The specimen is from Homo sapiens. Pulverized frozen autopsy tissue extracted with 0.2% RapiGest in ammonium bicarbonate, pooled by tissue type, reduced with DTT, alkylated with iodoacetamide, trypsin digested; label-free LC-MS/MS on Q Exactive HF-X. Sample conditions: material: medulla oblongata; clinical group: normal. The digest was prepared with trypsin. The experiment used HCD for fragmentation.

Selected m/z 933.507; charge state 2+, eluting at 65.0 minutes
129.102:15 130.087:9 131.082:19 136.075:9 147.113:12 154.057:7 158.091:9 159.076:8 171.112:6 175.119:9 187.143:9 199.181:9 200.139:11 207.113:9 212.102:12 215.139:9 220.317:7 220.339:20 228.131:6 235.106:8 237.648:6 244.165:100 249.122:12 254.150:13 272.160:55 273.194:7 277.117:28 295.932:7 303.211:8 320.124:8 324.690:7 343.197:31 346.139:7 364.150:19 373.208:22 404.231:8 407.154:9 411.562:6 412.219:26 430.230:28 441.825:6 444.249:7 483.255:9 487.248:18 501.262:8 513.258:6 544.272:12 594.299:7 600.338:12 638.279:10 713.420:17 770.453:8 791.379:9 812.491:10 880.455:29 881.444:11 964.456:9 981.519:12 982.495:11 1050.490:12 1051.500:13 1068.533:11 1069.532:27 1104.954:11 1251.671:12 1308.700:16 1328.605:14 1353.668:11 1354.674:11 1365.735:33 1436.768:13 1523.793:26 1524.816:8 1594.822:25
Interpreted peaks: 147.113 y1 +K; 373.208 y3 +PE; 487.248 y4 +N; 600.338 y5 +L; 713.420 y6 +L; 812.491 y7 +V; 1251.671 y11; 1308.700 y12 +G; 1365.735 y13 +G; 1436.768 y14 +A; 1523.793 y15 +S; 1594.822 y16 +A; 159.076 b1 +[Carbamidomethyl]-T; 272.160 b2 +L; 343.197 b3 +A; 430.230 b4 +S; 501.262 b5 +A; 129.102 y1-H2O; 130.087 y1-NH3; 254.150 b2-H2O; 412.219 b4-H2O; 483.255 b5-H2O; 131.082 a1; 244.165 a2; 212.102 internal NP
Leading candidate: [Carbamidomethyl]-TLASAGGPDNLVLLNPEK
Match confidence: medium
Could also be: n/a
Precursor neutral mass: 1864.999 Da